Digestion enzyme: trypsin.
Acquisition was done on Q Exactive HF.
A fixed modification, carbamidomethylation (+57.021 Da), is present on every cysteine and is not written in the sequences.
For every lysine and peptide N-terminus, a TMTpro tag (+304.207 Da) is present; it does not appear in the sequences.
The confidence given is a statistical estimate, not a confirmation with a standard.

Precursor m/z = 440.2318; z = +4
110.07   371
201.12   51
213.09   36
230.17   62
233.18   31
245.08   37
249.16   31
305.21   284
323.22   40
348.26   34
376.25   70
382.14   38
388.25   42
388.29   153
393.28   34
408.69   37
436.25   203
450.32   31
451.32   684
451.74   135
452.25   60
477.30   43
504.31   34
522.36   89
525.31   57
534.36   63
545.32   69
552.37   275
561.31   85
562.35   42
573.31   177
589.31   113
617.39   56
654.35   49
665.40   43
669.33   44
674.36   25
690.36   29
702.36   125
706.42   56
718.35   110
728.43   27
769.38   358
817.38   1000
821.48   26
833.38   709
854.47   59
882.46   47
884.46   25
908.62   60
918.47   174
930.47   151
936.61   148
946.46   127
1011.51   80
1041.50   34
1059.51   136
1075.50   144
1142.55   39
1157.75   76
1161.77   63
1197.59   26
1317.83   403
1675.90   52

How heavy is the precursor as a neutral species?
1756.898 Da, obtained as 4 × (m/z − 1.00728).

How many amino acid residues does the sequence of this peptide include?
The peptide is 9 residues long.

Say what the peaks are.
y1+ +K 451.32 | y2+ +T 552.37 | b1+ +M 436.25 | b2+ +H 573.31 | b3+ +E 702.36 | b4+ +D 817.38 | b5+ +I 930.47 | b6+ +E 1059.51 | y2-H2O+ 534.36 | b6-H2O+ 1041.50 | b7-CH4SO+ 1142.55 | a2+ 545.32 | a3+ 674.36 | ED internal 245.08 | HED internal 382.14 | imm. H 110.07 | tag ion 305.21

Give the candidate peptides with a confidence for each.
1. MHEDIEM(+15.99)TK	0.90
2. M(+15.99)HEDIEMTK	0.05
The doubt is over which residue is modified.

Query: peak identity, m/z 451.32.
m/z: 451.32 | Ion: y1+ | Description: the last residue (K), charge 1+

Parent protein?
Excitatory amino acid transporter 2 (Slc1a2, P31596), residues 509 to 517; the same sequence is also encoded elsewhere (other genes: 6).